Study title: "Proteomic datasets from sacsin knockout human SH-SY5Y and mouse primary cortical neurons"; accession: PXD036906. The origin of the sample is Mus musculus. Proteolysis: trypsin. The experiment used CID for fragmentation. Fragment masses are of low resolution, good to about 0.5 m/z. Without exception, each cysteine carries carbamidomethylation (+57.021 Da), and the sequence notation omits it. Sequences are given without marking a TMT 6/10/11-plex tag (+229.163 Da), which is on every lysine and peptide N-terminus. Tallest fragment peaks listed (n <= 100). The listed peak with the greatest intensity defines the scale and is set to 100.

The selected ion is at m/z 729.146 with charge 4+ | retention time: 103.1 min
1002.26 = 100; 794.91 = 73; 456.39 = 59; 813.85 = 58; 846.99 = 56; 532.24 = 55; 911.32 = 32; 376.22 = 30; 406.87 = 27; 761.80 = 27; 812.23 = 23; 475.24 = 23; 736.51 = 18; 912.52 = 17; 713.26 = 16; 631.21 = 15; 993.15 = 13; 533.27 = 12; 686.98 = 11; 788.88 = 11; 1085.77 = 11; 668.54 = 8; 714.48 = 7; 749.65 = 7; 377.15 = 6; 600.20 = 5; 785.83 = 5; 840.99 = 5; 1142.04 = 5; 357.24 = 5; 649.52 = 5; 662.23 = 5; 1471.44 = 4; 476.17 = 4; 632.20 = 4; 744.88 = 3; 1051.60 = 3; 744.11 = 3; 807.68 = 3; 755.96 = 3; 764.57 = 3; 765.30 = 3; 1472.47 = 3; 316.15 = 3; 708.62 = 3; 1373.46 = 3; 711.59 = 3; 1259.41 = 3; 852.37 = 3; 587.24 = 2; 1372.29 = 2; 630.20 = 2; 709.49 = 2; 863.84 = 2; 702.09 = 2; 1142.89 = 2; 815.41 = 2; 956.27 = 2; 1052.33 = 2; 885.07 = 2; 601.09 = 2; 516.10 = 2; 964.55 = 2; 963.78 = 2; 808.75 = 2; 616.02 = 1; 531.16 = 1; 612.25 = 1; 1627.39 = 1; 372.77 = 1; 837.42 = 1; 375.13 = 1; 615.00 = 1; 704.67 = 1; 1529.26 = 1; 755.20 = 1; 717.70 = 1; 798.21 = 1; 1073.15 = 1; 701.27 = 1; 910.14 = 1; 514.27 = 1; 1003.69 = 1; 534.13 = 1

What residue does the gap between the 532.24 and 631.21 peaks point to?
Observed 98.97, residue mass 99.07, matched to valine (V).

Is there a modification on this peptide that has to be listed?
No, none.

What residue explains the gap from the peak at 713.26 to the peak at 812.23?
The two peaks differ by 98.97; this matches valine (V), residue mass 99.07.

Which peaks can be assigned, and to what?
376.22 -> y1 +K, 475.24 -> y2 +V, 532.24 -> y3 +G, 631.21 -> y4 +V, 316.15 -> y4^2, 587.24 -> y9^2, 852.37 -> y14^2, 1002.26 -> y17^2 +PSD, 1051.60 -> y18^2 +V, 600.20 -> b4, 713.26 -> b5 +L, 812.23 -> b6 +V, 406.87 -> b6^2, 911.32 -> b7 +V, 456.39 -> b7^2, 1085.77 -> b19^2, 1142.04 -> b20^2 +L, 993.15 -> y17-H2O^2 or y17-NH3^2, 377.15 -> y1 isotope, 476.17 -> y2 isotope, 533.27 -> y3 isotope, 601.09 -> b4 isotope, 632.20 -> y4 isotope, 912.52 -> b7 isotope

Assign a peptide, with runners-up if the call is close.
- GDVVLVVPSDSEADQDAGWLVGVK (0.99)

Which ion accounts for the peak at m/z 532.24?
Ion: y3. m/z: 532.24. Corresponds to the last 3 residues (GVK), charge 1+.

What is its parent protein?
Amphiphysin (Amph, Q7TQF7), residues 637 to 660 (not unique: other genes encoding it, 1).

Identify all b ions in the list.
b4, b5, b6, b7, b19 and b20.